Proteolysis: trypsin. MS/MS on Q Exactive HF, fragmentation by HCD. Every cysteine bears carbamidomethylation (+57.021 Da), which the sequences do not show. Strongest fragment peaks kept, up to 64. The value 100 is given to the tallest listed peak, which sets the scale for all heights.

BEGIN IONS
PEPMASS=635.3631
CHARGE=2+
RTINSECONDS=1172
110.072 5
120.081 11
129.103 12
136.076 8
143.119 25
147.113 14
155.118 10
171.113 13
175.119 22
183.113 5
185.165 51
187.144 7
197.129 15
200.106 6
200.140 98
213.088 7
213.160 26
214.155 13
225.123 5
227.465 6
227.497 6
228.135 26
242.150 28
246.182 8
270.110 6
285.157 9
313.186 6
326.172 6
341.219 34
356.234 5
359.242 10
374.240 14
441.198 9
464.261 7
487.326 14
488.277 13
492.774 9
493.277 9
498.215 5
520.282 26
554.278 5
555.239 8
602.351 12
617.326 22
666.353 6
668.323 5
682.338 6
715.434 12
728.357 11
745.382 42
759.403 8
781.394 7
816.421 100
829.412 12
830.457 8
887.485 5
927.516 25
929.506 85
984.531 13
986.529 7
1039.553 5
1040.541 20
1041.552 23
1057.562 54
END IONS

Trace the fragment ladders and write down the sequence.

Given a precursor m/z of 635.3631 and a charge of 2+, the neutral mass equals 1268.712 Da.

With water plus a proton (19.018) as the starting point, the y ladder from the C-terminus reads:
y1 175.119: +156.101 = R
y3 359.242: +184.123 = perhaps A + L/I (order unknown)
y4 488.277: +129.035 = E
y5 617.326: +129.049 = E
y6 745.382: +128.056 = Q
y7 816.421: +71.039 = A
y8 929.506: +113.085 = L/I
y9 1057.562: +128.056 = Q
Whole peptide (MH+) minus the last y ion: 212.16 = perhaps L/I + V (order unknown)

b ions, from the N-terminus, starting at a proton (1.007):
b2 213.160: +212.153 = perhaps L/I + V (order unknown)
b3 341.219: +128.059 = Q

Result: [gap 212.153]QLAQEE[gap 184.123]R, incomplete where a mass is shown. Mass does not tell L from I, so L stands for either.

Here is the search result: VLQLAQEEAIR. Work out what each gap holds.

- VL: calculated 212.152, observed 212.153
- AI: calculated 184.121, observed 184.123
Calculated mass 1268.709 Da; observed 1268.712 Da.

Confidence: firm
What each peak is: 175.119 y1, 359.242 y3, 488.277 y4, 617.326 y5, 745.382 y6, 816.421 y7, 929.506 y8, 1057.562 y9, 213.160 b2, 341.219 b3, 728.357 y6-NH3, 1039.553 y9-H2O, 1040.541 y9-NH3, 520.282 y9-H2O++, 185.165 a2, 214.155 int(LQ-CO), 242.150 int(LQ), 313.186 int(QLA), 1041.552 y9-NH3 iso1